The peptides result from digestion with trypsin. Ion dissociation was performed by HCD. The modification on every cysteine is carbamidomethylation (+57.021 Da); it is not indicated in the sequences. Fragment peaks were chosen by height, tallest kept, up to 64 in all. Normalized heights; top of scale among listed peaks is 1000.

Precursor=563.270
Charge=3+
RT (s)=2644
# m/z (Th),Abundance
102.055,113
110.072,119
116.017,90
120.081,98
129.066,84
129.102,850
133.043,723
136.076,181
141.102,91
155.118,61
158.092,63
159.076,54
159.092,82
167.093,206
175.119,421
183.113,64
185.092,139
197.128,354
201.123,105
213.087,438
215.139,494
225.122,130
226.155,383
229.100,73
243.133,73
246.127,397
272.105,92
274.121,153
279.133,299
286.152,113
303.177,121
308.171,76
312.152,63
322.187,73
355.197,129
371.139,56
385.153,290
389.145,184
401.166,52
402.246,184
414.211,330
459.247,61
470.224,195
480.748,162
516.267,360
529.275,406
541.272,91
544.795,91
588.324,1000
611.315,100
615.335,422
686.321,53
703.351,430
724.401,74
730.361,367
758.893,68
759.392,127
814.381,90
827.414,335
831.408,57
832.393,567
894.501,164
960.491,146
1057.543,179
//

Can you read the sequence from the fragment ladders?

The 3+ precursor at m/z 563.270 corresponds to a neutral mass of 1686.788 Da.

The y ions, taken from the C-terminus, build up from water plus a proton (19.018):
y1 175.119: +156.101 = R
y2 303.177: +128.058 = Q
y3 402.246: +99.069 = V
y4 588.324: +186.078 = W
y5 703.351: +115.027 = perhaps D
y6 832.393: +129.042 = E
y7 960.491: +128.098 = K
y8 1057.543: +97.052 = P
How far from the last y ion to MH+? 630.25 = an unresolved gap

Together the steps give [gap 630.25]PKE[gap 115.027]WVQR, with each open stretch written as its mass.

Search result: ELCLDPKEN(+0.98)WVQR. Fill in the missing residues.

Gap 630.25 -> ELC(+57.02)LD (630.268)
Gap 115.027 -> N(+0.98) (115.027)
Its calculated mass is 1686.804 Da, and the precursor gives 1686.788.

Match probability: 90%
Fragment assignments: [(102.055, "a1"), (133.043, "imm. C(cam)"), (158.092, "y1-NH3"), (159.092, "imm. W"), (175.119, "y1"), (215.139, "a2"), (225.122, "b2-H2O"), (243.133, "b2"), (286.152, "y2-NH3"), (303.177, "y2"), (355.197, "internal PKE"), (385.153, "b3-H2O"), (402.246, "y3"), (414.211, "internal WVQ"), (470.224, "internal DPKE"), (480.748, "y7++"), (529.275, "y8++"), (588.324, "y4"), (686.321, "y5-NH3"), (703.351, "y5"), (814.381, "y6-H2O"), (832.393, "y6"), (960.491, "y7"), (1057.543, "y8")]